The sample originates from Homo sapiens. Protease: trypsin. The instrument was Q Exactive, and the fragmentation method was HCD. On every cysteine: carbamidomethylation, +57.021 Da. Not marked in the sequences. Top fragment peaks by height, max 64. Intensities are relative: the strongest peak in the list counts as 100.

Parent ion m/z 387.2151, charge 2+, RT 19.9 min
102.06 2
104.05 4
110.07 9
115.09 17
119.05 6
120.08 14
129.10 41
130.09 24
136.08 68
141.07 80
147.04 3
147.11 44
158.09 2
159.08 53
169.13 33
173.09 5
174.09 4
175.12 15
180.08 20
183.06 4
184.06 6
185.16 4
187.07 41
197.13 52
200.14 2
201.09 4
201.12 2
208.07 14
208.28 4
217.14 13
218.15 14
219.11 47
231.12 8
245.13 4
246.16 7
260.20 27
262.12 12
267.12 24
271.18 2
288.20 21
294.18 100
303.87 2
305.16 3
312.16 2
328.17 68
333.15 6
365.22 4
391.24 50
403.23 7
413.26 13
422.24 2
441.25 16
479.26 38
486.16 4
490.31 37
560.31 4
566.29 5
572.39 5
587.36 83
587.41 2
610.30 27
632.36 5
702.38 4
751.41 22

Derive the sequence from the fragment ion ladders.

Taking the precursor at m/z 387.2151 with its charge of 2+, we get a neutral mass of 772.416 Da.

y series, read from the C-terminus, starting from water plus a proton (19.018):
y1 147.11: +128.09 = K
y2 260.20: +113.09 = L/I
y3 391.24: +131.04 = M
y4 490.31: +99.07 = V
y5 587.36: +97.05 = P
y6 702.38: +115.02 = D
Taking the last y ion from MH+ leaves 71.04 = A

Match = ADPVMIK, mass (calc.) = 772.415 Da. The mass differences alone cannot distinguish L from I.

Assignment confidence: very high
Fragment ions:
m/z 147.11: y1+ +K
m/z 260.20: y2+ +I
m/z 391.24: y3+ +M
m/z 490.31: y4+ +V
m/z 587.36: y5+ +P
m/z 294.18: y5++
m/z 702.38: y6+ +D
m/z 187.07: b2+ +AD
m/z 129.10: y1-H2O+
m/z 130.09: y1-NH3+
m/z 159.08: a2+
m/z 312.16: internal DPV
m/z 328.17: internal PVM
m/z 441.25: internal PVMI
m/z 104.05: Imm-M